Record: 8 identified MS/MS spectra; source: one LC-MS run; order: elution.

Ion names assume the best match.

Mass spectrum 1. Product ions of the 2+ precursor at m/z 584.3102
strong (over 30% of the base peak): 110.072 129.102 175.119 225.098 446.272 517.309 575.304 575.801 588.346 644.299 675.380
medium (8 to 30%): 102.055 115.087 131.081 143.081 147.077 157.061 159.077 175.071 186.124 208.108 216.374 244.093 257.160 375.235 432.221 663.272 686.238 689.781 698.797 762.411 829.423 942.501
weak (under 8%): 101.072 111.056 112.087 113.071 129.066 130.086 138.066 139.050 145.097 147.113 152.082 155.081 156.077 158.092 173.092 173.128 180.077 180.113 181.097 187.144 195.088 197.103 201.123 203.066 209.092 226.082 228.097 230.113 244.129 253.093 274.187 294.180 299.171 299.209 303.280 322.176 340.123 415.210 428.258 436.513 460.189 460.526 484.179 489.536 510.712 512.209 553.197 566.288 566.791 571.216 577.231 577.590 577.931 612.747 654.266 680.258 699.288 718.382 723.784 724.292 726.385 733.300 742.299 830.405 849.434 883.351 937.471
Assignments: 175.119: y1 +R | 432.221: y3 +QE | 644.299: y5 +PD | 829.423: y7 +GK | 415.210: y7++ | 942.501: y8 +L | 158.092: y1-NH3 | 208.108: b2-H2O | 209.092: b2-NH3 | 322.176: b3-NH3 | 718.382: b7-H2O | 101.072: a1 | 575.304: prec-H2O++ | 575.801: prec-NH3++ | 299.209: LGK internal | 102.055: imm. E | 112.087: imm. R-NH3
Peptide matches:
1) QPLGKPDQER [99%]
PTMs: none
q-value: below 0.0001
Further peaks fit a co-eluting peptide: HSDSGSDSKHDATASSSSAAATVR, charge 4, m/z 583.77; its peaks: 225.098: b2 | 274.187: y2 | 340.123: b3 | 375.235: y3 | 446.272: y4 | 484.179: b5 | 517.309: y5 | 588.346: y6 | 675.380: y7 | 686.238: b7 | 762.411: y8

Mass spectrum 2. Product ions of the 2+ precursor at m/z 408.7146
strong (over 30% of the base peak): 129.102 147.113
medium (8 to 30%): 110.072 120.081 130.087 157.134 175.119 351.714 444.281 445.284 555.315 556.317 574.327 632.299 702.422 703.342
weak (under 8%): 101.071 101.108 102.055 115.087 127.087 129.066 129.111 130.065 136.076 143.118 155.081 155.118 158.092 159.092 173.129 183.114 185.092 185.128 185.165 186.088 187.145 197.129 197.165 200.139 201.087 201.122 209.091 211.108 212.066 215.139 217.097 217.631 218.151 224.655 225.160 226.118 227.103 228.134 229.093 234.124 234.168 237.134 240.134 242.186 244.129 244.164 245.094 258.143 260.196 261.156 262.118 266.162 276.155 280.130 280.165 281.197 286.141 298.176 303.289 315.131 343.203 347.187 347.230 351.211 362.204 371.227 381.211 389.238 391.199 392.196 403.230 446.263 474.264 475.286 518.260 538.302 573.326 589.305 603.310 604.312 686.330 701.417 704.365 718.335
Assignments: 175.119: y1 +R | 403.230: y3 +LD | 474.264: y4 +A | 589.305: y5 +D | 703.342: y6 +N | 228.134: b2 +LN | 158.092: y1-NH3 | 286.141: y5-H2O++ | 211.108: b2-NH3 | 200.139: a2
Peptide matches:
1) LNDALDR [90%]
PTMs: none
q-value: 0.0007
Further peaks fit a co-eluting peptide: LKEPSLK, charge 2, m/z 407.76; its peaks: 147.113: y1 | 242.186: b2 | 260.196: y2 | 347.230: y3 | 371.227: b3 | 444.281: y4 | 555.315: b5 | 573.326: y5 | 701.417: y6

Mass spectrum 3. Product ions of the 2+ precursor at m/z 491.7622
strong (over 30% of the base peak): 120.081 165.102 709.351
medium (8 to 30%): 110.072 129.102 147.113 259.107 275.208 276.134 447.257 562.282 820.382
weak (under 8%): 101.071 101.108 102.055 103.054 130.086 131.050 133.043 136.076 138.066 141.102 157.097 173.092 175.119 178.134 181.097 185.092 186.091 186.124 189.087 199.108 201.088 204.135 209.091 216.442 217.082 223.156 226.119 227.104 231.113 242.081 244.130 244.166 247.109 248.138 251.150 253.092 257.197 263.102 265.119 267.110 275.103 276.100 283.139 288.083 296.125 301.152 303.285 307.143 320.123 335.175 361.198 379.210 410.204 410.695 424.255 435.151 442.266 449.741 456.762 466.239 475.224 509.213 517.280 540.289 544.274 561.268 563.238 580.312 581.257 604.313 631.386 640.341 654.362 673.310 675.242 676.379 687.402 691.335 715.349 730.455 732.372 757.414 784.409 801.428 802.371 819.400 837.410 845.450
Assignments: 147.113: y1 +K | 307.143: y2 +C[Carbamidomethyl] | 517.280: y4 +PL | 604.313: y5 +S | 732.372: y6 +Q | 845.450: y7 +L | 251.150: b2 +HL | 379.210: b3 +Q | 466.239: b4 +S | 676.379: b6 +PL | 129.102: y1-H2O | 130.086: y1-NH3 | 715.349: y6-NH3 | 361.198: b3-H2O | 223.156: a2 | 101.071: imm. Q | 101.108: imm. K | 110.072: imm. H | 133.043: imm. C(cam)
Peptide matches:
1) HLQSPLC[Carbamidomethyl]K [90%]
PTMs: carbamidomethylation on C7
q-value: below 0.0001

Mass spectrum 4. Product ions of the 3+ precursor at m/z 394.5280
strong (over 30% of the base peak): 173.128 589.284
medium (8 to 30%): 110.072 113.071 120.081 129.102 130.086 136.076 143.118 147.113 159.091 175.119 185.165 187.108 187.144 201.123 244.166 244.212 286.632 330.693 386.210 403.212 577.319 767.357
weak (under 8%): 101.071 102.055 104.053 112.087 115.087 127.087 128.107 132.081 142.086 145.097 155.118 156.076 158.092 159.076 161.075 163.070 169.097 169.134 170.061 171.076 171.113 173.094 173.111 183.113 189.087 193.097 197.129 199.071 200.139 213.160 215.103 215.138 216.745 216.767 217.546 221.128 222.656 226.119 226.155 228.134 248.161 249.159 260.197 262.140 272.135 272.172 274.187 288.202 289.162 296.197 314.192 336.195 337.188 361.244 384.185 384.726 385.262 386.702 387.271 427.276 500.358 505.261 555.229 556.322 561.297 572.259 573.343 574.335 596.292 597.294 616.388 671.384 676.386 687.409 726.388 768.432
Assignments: 147.113: y1 +K | 262.140: y2 +D | 189.087: y3++ +D | 505.261: y4 +K | 767.357: y6 +FD | 384.185: y6++ | 215.103: b2 +DV | 403.212: b7++ | 129.102: y1-H2O | 130.086: y1-NH3 | 187.108: a2 | 120.081: imm. F
Peptide matches:
1) DVTVFDKDDK [90%]
PTMs: none
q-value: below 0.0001

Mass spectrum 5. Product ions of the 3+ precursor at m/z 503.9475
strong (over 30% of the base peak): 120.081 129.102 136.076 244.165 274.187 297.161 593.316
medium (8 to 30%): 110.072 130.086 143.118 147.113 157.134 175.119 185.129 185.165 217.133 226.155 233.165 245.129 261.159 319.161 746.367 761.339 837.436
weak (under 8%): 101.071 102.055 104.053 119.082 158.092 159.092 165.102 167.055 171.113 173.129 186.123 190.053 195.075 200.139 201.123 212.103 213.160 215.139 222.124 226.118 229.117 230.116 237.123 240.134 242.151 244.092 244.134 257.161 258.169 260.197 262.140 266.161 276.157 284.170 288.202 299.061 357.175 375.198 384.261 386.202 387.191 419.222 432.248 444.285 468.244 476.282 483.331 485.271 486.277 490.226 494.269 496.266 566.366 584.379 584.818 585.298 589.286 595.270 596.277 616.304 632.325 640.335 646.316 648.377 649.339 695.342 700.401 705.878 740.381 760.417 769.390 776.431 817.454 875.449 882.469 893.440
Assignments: 147.113: y1 +K | 284.170: y2 +H | 769.390: y6 | 882.469: y7 +I | 584.818: y10++ +TGK | 649.339: y11++ +E | 705.878: y12++ +I | 213.160: b2 +VI | 129.102: y1-H2O | 130.086: y1-NH3 | 266.161: y2-H2O | 640.335: y11-H2O++ | 185.165: a2 | 101.071: imm. Q | 102.055: imm. E | 110.072: imm. H
Peptide matches:
1) VIETGKIDQEIHK [90%]
PTMs: none
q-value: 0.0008

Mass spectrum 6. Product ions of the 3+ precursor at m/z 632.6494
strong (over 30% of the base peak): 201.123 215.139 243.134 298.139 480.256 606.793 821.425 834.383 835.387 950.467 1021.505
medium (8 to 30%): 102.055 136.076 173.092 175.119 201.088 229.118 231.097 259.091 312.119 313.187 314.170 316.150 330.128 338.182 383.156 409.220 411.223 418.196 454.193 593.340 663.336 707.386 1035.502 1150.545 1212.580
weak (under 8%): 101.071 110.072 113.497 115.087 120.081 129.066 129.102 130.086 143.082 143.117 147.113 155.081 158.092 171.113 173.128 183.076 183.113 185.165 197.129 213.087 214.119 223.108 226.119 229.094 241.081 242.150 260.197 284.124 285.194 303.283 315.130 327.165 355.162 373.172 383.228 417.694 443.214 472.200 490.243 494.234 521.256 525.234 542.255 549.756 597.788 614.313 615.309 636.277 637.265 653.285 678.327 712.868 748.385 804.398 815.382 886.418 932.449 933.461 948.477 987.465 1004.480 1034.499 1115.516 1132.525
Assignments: 175.119: y1 +R | 490.243: y4 +SPM | 678.327: y6 +ST | 815.382: y7 +H | 886.418: y8 +A | 987.465: y9 +T | 494.234: y9++ | 1115.516: y10 +Q | 1212.580: y11 +P | 606.793: y11++ | 663.336: y12++ +L | 712.868: y13++ +V | 748.385: y14++ +A | 259.091: b2 +EE | 330.128: b3 +A | 472.200: b5 +AA | 158.092: y1-NH3 | 549.756: y10-NH3++ | 597.788: y11-H2O++ | 241.081: b2-H2O | 312.119: b3-H2O | 383.156: b4-H2O | 454.193: b5-H2O | 102.055: a1 | 231.097: a2 | 101.071: imm. Q | 110.072: imm. H
Peptide matches:
1) EEAAAVLPQTAHSTSPMR [99%]
PTMs: none
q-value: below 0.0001
Further peaks fit a co-eluting peptide: LEAENNLAAYR, charge 2, m/z 632.32; its peaks: 243.134: b2 | 314.170: b3 | 338.182: y2 | 409.220: y3 | 443.214: b4 | 480.256: y4 | 593.340: y5 | 707.386: y6 | 821.425: y7 | 950.467: y8 | 1021.505: y9 | 1150.545: y10

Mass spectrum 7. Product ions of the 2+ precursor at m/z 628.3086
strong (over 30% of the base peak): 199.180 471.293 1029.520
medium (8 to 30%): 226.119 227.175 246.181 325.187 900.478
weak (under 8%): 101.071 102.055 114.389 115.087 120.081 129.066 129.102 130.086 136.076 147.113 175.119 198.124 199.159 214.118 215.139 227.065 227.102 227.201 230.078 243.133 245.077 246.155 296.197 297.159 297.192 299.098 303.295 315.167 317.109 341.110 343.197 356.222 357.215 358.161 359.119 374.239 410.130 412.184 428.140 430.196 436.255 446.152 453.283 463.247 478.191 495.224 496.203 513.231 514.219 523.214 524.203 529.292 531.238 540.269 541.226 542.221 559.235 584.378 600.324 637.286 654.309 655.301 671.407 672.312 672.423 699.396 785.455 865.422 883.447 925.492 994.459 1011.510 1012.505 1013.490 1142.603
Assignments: 175.119: y1 +R | 246.155: y2 +A | 529.292: y4 +PW | 600.324: y5 +A | 699.396: y6 +V | 925.492: y8 +PE | 463.247: y8++ | 129.066: b2 +GA | 101.071: a2 | 102.055: imm. E
Peptide matches:
1) GASDPEVAPWAR [90%]
PTMs: none
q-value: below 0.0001
Further peaks fit a co-eluting peptide: ILEDNSIPQVK, charge 2, m/z 628.35; its peaks: 147.113: y1 | 227.175: b2 | 246.181: y2 | 374.239: y3 | 471.293: y4 | 584.378: y5 | 671.407: y6 | 785.455: y7 | 900.478: y8 | 1029.520: y9 | 1142.603: y10

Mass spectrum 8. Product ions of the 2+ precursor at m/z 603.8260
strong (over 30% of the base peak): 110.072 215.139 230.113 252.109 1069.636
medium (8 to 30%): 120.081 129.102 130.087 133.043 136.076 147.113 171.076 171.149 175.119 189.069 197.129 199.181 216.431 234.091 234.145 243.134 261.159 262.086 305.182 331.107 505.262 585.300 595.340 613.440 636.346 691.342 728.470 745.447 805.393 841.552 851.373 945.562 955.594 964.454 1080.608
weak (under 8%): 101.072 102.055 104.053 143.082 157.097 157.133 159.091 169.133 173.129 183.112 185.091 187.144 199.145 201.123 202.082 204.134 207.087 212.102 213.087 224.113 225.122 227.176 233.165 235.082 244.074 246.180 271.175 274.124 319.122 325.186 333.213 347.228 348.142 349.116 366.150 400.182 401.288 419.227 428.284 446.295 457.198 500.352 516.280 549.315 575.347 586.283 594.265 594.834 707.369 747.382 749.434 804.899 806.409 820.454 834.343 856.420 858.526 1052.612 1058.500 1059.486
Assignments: 147.113: y1 +K | 234.145: y2 +S | 347.228: y3 +L | 446.295: y4 +V | 575.347: y5 +E | 745.447: y7 +GI | 858.526: y8 +L | 945.562: y9 +S | 262.086: b2 +C[Carbamidomethyl]T | 349.116: b3 +S | 129.102: y1-H2O | 130.087: y1-NH3 | 428.284: y4-H2O | 244.074: b2-H2O | 331.107: b3-H2O | 133.043: a1 | 234.091: a2 | 102.055: imm. E
Peptide matches:
1) C[Carbamidomethyl]TSLGIEVLSK [99%]
PTMs: carbamidomethylation on C1
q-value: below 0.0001

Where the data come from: Biological source: Homo sapiens. Tissue lysed in 5% SDS, S-Trap digestion with trypsin, nanoUPLC C18 (T3 HSS) 150 min gradient, Q Exactive HFX, data-dependent acquisition Top20. Sample details: material: brain tissue; clinical group: idiopathic Parkinson's disease. For digestion, trypsin was used. Fragmented by HCD.